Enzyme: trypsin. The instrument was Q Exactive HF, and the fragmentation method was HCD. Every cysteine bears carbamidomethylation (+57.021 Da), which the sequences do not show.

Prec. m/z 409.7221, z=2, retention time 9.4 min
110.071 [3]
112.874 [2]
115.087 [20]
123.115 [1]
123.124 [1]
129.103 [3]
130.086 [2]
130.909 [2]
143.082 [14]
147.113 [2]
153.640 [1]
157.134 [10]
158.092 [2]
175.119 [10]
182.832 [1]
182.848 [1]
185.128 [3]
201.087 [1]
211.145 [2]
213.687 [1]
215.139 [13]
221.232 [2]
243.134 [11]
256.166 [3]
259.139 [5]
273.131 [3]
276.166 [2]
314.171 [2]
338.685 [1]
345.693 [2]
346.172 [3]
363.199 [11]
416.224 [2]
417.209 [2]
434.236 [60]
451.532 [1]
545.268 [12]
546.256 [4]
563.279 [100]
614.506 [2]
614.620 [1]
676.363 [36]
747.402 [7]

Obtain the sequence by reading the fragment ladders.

The precursor sits at m/z 409.7221 with charge 2+, so the neutral mass is 817.430 Da.

y ions read from the C-terminal end; the starting point is water plus a proton (19.018):
y1 175.119: +156.101 = R
y2 276.166: +101.047 = T
y3 363.199: +87.033 = S
y4 434.236: +71.037 = A
y5 563.279: +129.043 = E
y6 676.363: +113.084 = L/I
y7 747.402: +71.039 = A
Difference between MH+ and the last y ion: 71.03 = A

Beginning at a proton (1.007), read the b ions from the N-terminus:
b2 143.082: +142.075 = possibly A + A
b3 256.166: +113.084 = L/I

The match is the peptide AAIEASTR. Its calculated mass is 817.429 Da. The mass differences alone cannot distinguish L from I.

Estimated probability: 0.99
Fragment assignments: 115.087 = a2 | 143.082 = b2 | 157.134 = internal AI-CO | 158.092 = y1-NH3 | 175.119 = y1 | 185.128 = internal AI | 201.087 = internal EA | 215.139 = internal IE-CO | 243.134 = internal IE | 256.166 = b3 | 259.139 = y2-NH3 | 276.166 = y2 | 314.171 = internal AIE | 338.685 = y6++ | 346.172 = y3-NH3 | 363.199 = y3 | 416.224 = y4-H2O | 417.209 = y4-NH3 | 434.236 = y4 | 545.268 = y5-H2O | 546.256 = y5-NH3 | 563.279 = y5 | 676.363 = y6 | 747.402 = y7